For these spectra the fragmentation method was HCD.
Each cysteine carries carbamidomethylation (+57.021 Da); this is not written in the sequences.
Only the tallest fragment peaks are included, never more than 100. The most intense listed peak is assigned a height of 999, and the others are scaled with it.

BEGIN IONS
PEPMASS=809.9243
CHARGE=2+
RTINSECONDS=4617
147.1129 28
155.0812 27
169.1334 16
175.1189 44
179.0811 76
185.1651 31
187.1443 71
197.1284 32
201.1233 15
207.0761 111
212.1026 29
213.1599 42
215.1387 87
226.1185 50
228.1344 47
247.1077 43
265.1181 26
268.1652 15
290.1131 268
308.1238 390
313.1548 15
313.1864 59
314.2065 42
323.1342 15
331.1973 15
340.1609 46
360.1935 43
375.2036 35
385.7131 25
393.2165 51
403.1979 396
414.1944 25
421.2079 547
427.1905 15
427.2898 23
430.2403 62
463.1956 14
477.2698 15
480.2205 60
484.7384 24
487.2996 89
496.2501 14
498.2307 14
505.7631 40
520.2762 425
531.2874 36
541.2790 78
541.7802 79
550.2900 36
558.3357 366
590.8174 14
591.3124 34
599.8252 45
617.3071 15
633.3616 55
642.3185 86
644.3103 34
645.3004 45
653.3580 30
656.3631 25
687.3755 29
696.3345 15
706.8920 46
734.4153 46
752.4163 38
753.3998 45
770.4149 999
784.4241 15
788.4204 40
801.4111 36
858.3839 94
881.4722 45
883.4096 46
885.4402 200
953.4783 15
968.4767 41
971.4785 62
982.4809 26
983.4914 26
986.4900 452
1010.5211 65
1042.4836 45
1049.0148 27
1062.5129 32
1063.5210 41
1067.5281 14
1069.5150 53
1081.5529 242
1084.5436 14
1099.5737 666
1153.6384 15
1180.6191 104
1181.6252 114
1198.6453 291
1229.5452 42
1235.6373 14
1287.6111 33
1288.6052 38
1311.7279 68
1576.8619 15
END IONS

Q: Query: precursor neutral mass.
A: 1617.834 Da. Working: subtract the proton mass 1.00728 from the m/z, then multiply by 2.

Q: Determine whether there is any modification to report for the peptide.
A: Yes, namely carbamylation on the N-terminus.

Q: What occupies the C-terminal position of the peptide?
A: K (lysine).

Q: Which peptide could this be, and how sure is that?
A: (carb)-YTLVLTDPDAPSRK
Match confidence: 99%

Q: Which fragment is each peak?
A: 147.11 -> y1 | 179.08 -> a1 | 185.17 -> LV-CO internal | 187.14 -> TL-CO internal | 197.13 -> TL-H2O internal | 207.08 -> b1 | 213.16 -> LV internal | 215.14 -> TL internal | 290.11 -> b2-H2O | 308.12 -> b2 | 314.21 -> TLV internal | 385.71 -> y7²⁺ | 393.22 -> a3 | 403.20 -> b3-H2O | 421.21 -> b3 | 427.29 -> TLVL internal | 484.74 -> y9-H2O²⁺ | 487.30 -> y4 | 520.28 -> b4 | 541.78 -> y10-NH3²⁺ | 550.29 -> y10²⁺ | 558.34 -> y5 | 590.82 -> y11-H2O²⁺ | 591.31 -> y11-NH3²⁺ | 599.83 -> y11²⁺ | 633.36 -> b5 | 656.36 -> y12²⁺ | 706.89 -> y13²⁺ | 734.42 -> b6 | 770.41 -> y7 | 801.41 -> precursor-NH3²⁺ | 885.44 -> y8 | 968.48 -> y9-H2O | 986.49 -> y9 | 1099.57 -> y10 | 1181.63 -> y11-NH3 | 1198.65 -> y11 | 1311.73 -> y12

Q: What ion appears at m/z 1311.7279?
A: The ion observed at m/z 1311.7279 is y12. It represents the last 12 residues (LVLTDPDAPSRK), charge 1+.

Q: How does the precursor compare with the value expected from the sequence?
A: Calculated m/z: 809.9254; error: -1.4 ppm.

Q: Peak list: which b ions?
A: b1, b2, b3, b4, b5 and b6.

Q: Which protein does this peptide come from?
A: Phosphatidylethanolamine-binding protein 1 (PEBP1, P30086), residues 64 to 77.